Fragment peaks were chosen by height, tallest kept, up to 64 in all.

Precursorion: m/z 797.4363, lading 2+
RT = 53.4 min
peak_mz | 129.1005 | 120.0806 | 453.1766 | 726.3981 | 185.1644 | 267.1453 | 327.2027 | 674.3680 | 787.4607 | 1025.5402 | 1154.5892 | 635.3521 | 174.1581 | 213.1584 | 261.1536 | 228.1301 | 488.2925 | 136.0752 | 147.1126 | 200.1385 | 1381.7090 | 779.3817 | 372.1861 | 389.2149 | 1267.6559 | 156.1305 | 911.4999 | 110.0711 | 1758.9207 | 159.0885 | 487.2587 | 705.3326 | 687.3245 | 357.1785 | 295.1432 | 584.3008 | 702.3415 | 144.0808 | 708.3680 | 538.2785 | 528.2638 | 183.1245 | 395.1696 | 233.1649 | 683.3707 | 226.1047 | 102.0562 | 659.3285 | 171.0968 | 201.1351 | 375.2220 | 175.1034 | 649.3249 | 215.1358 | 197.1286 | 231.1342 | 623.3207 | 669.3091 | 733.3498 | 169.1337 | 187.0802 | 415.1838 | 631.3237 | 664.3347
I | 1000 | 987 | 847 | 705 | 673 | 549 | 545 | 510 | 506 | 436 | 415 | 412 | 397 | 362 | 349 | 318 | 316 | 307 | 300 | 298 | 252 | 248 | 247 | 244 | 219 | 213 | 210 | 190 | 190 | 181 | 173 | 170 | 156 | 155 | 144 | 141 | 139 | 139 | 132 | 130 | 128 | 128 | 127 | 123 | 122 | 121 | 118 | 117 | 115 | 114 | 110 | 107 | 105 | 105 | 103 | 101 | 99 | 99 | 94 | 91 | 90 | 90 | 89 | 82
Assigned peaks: imm(E) (102.0562), imm(F) (120.0806), y1-H2O (129.1005), imm(Y) (136.0752), y1 (147.1126), a2 (185.1644), b2 (213.1584), y2 (261.1536), b3 (327.2027), internal NLE (357.1785), y3-NH3 (372.1861), y3 (389.2149), y5 (635.3521), b6 (683.3707), y7 (911.4999), y8 (1025.5402), y9 (1154.5892), y10 (1267.6559), y11 (1381.7090)
Ranking:
1. LVNLENLYFVQNK	confident
Mods: none; Explained intensity: 45%; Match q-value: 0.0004; Observed mass: 1592.858 Da; Residues the ladder does not order: L1-V2, L7-Y8, F9-V10

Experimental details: Protease: trypsin.